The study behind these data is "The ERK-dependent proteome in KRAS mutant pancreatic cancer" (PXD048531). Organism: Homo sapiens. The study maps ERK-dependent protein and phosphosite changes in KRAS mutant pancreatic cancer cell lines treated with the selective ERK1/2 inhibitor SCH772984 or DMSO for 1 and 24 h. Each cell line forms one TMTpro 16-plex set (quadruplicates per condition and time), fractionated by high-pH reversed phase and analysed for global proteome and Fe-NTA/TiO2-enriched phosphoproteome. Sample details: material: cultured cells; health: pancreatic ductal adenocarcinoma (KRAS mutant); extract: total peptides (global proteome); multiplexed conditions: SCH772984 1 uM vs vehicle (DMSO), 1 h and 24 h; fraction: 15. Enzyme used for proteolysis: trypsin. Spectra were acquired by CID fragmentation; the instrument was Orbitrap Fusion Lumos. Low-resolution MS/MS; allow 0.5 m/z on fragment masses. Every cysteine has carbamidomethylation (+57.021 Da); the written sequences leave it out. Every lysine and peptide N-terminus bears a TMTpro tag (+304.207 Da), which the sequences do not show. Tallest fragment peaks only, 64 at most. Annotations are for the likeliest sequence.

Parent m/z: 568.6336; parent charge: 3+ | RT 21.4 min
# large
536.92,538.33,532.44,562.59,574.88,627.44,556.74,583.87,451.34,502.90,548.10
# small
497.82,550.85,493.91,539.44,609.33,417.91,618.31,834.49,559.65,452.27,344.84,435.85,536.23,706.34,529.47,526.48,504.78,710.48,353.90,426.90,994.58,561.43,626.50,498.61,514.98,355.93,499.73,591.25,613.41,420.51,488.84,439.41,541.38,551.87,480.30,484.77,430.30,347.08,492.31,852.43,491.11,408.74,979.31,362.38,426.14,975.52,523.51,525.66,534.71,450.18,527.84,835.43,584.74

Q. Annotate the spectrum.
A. 417.91 [b5++], 435.85 [y5++], 451.34 [y1], 452.27 [y1 isotope], 497.82 [b6++], 538.33 [y2], 539.44 [y2 isotope], 548.10 [b7++ or b2], 562.59 [prec-H2O+++], 574.88 [b8-H2O++], 583.87 [b8++], 609.33 [y3], 618.31 [b3-NH3 or b9-H2O++], 627.44 [b9++], 706.34 [b4], 710.48 [y4], 834.49 [b5], 835.43 [b5 isotope], 994.58 [b6]

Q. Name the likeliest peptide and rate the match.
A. DQSAQCTASK, probability 0.99